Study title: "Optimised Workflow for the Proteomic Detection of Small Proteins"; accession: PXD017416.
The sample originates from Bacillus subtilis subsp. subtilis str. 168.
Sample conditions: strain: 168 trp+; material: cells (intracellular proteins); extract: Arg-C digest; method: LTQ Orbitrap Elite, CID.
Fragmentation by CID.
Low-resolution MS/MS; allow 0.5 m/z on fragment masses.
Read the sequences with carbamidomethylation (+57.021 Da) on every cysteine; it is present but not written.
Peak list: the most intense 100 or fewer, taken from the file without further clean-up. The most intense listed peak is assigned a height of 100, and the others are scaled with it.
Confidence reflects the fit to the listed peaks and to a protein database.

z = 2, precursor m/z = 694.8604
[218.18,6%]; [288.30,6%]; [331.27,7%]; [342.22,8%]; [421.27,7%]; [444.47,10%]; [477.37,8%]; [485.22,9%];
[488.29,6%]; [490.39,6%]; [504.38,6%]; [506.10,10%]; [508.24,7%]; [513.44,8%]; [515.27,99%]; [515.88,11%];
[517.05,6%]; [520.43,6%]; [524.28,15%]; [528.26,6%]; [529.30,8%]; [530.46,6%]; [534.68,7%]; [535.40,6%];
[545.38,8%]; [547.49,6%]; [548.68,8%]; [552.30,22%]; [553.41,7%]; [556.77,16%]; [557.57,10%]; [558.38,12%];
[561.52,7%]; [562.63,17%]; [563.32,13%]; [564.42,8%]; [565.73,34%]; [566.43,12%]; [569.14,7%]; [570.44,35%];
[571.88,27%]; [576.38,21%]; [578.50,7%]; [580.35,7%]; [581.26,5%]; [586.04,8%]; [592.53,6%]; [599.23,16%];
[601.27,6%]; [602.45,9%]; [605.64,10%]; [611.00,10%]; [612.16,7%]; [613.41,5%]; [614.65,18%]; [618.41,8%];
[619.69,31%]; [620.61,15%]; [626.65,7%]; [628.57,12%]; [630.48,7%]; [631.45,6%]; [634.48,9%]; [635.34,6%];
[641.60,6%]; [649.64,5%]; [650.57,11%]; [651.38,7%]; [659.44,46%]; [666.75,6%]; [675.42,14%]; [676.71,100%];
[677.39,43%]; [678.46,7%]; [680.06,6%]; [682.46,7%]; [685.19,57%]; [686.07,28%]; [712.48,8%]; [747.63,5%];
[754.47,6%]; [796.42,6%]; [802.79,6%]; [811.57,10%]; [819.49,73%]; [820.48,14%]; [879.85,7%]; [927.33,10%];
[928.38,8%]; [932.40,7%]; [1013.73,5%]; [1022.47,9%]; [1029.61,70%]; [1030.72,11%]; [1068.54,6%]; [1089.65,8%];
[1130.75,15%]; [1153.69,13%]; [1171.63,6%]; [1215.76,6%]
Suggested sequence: EETPICGGTLIAK 0.99
Elemental formula: C59H101N15O21S
Precursor mass error: +3.3 ppm
Explained intensity: 36%
Backbone bonds with an ion: 9 of 12
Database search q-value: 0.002
Source protein: Benzaldehyde dehydrogenase YfmT (yfmT, O06478)
Protein positions: 180-192
Species: Bacillus subtilis
Ions assigned:
* 218.18 = y2+
* 331.27 = y3+
* 444.47 = y4+
* 545.38 = y5+
* 602.45 = y6+
* 659.44 = y7+
* 819.49 = y8+
* 1029.61 = y10+
* 515.27 = y10++
* 1130.75 = y11+
* 565.73 = y11++
* 570.44 = b5+
* 1171.63 = b11+
* 342.22 = b3-H2O+
* 552.30 = b5-H2O+
* 927.33 = b9-H2O+
* 1153.69 = b11-H2O+
* 553.41 = b5-H2O+ 13C
* 820.48 = y8+ 13C
* 1030.72 = y10+ 13C